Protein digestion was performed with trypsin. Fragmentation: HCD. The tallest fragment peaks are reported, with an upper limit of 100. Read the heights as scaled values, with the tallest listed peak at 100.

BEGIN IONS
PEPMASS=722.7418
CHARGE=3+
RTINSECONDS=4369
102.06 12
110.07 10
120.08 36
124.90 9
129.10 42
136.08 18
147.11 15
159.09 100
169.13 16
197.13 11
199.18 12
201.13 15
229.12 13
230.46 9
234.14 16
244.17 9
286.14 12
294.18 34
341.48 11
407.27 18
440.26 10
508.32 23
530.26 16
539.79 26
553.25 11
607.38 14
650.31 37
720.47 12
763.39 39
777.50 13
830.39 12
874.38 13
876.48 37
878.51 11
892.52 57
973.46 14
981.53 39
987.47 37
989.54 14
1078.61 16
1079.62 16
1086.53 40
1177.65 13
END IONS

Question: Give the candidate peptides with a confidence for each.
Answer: IDGIKPLDEPVLLLSDDVSK
Match probability: 99%

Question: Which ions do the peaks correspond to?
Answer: y1-H2O (129.10) | b9 (981.53) | y7 (763.39) | y6 (650.31) | y8 (876.48) | b10(2+) (539.79) | y2 (234.14) | a2 (201.13) | y1 (147.11) | y9 (989.54) | b2 (229.12) | b11 (1177.65) | b3 (286.14) | immonium E (102.06)

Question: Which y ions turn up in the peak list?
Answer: y1, y2, y6, y7, y8 and y9.

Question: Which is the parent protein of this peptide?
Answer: A-factor-processing enzyme (STE23, Q06010), residues 549 to 568.

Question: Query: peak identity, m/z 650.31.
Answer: The ion y6 accounts for m/z 650.31: the last 6 residues (SDDVSK), charge 1+.